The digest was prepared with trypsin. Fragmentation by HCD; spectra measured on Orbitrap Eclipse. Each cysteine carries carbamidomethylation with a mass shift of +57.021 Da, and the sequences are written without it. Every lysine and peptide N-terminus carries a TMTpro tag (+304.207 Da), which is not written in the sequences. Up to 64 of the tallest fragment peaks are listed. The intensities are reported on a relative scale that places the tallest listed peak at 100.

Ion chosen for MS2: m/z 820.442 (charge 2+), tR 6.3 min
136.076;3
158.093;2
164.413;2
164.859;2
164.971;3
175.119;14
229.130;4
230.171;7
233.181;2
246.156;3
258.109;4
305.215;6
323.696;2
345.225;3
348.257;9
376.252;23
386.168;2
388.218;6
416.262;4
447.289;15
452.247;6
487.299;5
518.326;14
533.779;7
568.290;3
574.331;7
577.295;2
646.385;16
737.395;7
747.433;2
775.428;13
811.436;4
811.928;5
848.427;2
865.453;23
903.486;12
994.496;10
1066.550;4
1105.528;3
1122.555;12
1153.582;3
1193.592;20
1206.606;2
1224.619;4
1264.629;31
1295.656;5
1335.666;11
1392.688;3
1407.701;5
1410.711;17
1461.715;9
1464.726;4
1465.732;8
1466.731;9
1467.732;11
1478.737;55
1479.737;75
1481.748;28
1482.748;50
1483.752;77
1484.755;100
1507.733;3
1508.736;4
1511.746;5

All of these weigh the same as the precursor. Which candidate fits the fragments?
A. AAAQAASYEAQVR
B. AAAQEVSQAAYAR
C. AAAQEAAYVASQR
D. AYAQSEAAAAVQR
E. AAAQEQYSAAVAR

Result: E, AAAQEQYSAAVAR. Matched ions (b and y): 10 for A, 13 for B, 12 for C, 4 for D and 22 for E.

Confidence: confident, 99%
Fragment ions: 1264.63 is y12; 376.25 is b1; 865.45 is y8; 1193.59 is y11; 646.39 is b4; 447.29 is b2; 518.33 is b3; 175.12 is y1; 775.43 is b5; 903.49 is b6; 1122.56 is y10; 994.50 is y9; 348.26 is a1; 737.40 is y7; 574.33 is y6; 305.22 is cleaved tag; 487.30 is y5; 1295.66 is b10; 811.93 is prec-17^2; 1066.55 is b7; 416.26 is y4; 811.44 is prec-18^2; 1224.62 is b9; 229.13 is y2-17; 136.08 is immonium Y; 246.16 is y2; 1105.53 is y10-17; 1153.58 is b8; 345.23 is y3; 848.43 is y8-17; 158.09 is y1-17; 747.43 is a5; 386.17 is internal QEQ; 1206.61 is b9-18